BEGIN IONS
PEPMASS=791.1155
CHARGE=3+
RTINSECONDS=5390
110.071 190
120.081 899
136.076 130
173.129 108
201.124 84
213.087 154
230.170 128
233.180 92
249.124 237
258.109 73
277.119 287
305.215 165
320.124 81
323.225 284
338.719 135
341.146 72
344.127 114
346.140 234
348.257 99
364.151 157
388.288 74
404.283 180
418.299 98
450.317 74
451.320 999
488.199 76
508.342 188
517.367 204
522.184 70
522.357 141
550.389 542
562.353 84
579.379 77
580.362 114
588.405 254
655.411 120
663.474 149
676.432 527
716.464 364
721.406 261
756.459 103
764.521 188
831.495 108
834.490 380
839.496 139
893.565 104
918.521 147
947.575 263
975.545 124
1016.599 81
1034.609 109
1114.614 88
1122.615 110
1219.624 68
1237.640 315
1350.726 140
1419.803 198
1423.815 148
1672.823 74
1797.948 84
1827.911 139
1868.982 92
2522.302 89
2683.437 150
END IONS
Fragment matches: y1 +K(tmtpro) at 451.320; y2 +Q at 579.379; y3 +P at 676.432; y3++ at 338.719; y4 +Y at 839.496; b1 +(tmtpro)-I at 418.299; b4 +TSD at 721.406; b5 +L at 834.490; b6 +L at 947.575; b7 +S at 1034.609; y2-NH3 at 562.353; b7-H2O at 1016.599; imm(Y) at 136.076; intact tag at 305.215
Likeliest peptide: (tmtpro)-ITSDLLSNGIDVYPQK(tmtpro)
Conf.: secure
PTMs: a TMTpro tag on the N-terminus and a TMTpro tag on K16
Elemental formula: C94[13C]14H177N21[15N]4O33
Theoretical neutral mass: 2370.3292 Da
Intensity explained: 29%

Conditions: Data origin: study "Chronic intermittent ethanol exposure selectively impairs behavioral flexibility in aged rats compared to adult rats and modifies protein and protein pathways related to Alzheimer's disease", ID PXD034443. Taxon: Rattus norvegicus. Digestion: trypsin. Run on Q Exactive HF.